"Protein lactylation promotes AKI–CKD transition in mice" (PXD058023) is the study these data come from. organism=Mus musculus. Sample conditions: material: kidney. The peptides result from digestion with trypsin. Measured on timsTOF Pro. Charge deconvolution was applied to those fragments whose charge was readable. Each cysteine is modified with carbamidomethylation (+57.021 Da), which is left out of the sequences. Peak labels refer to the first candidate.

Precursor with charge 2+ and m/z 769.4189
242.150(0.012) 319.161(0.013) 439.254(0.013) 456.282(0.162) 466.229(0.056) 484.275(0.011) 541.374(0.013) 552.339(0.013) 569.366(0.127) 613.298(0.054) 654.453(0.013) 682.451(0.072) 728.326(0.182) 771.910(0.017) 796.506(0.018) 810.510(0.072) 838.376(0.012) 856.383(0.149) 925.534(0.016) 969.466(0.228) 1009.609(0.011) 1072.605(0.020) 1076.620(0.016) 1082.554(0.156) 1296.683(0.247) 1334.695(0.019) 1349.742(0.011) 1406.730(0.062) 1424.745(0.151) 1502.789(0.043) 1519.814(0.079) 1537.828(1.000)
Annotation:
y10 1296.683
y11 +Q 1424.745
b2 +LQ 242.150
b4 +LE 484.275
y11-H2O 1406.730
a4 456.282
prec 1537.828
Candidate peptides:
1. LQLEKVYLCTGK(hib) (35%)
Observed mass: 1536.823 Da